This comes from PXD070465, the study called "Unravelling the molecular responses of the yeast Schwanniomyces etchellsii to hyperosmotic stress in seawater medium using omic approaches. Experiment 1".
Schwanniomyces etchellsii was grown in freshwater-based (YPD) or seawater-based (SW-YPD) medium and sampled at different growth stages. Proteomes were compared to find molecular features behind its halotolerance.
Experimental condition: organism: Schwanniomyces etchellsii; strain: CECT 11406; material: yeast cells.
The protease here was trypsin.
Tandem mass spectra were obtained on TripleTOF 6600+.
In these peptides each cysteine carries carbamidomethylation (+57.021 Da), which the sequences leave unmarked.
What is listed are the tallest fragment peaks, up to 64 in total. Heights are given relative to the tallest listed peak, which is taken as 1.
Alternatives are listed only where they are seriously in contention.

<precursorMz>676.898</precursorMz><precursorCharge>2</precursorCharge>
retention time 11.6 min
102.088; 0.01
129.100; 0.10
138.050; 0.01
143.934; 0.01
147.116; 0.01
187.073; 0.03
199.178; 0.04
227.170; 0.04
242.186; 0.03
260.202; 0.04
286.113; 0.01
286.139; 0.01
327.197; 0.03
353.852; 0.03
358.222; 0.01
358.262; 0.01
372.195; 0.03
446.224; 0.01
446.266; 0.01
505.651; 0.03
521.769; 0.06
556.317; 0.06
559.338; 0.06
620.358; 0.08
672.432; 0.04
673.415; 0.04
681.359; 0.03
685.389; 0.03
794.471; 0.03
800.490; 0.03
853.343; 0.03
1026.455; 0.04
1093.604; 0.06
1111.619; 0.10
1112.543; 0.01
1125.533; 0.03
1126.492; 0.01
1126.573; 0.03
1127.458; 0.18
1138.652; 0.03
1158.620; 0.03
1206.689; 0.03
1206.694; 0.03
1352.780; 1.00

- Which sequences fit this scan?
  LKSSHQILGELK
Match probability: 0.99

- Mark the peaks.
  446.266,y4
559.338,y5
672.432,y6
800.490,y7
1111.619,y10
556.317,y10(2+)
620.358,y11(2+)
242.186,b2
681.359,b6
1093.604,b10
1206.689,b11

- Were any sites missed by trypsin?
  After K2; 1 in total.